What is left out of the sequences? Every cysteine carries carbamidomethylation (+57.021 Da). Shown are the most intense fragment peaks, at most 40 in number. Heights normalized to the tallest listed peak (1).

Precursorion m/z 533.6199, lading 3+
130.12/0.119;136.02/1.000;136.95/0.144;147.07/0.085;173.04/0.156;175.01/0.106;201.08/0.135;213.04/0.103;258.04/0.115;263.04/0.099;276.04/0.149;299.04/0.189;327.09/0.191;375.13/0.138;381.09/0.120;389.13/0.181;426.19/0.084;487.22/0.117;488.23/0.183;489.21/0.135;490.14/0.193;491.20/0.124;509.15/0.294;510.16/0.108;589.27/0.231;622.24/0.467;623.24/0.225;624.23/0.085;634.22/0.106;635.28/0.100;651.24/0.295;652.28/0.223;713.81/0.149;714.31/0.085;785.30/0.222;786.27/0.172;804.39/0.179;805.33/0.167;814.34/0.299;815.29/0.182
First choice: KPAPDIYYYVLEK - very high, 99%
Modified residues: none
Peak assignments:
  136.02 imm(Y)
  147.07 y_1
  258.04 y_2-H2O
  276.04 y_2
  389.13 y_3
  488.23 y_4
  509.15 b_5
  510.16 b_5 iso1
  622.24 b_6
  623.24 b_6 iso1
  634.22 y_5-NH3
  651.24 y_5
  785.30 b_7
  814.34 y_6
  815.29 y_6 iso1

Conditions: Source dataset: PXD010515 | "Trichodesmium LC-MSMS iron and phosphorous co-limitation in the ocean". Material from Trichodesmium erythraeum IMS101 was analysed. The sample: strain: IMS101. Digest: trypsin. Data were collected on Orbitrap Fusion. Fragment m/z values are accurate only to about 0.5.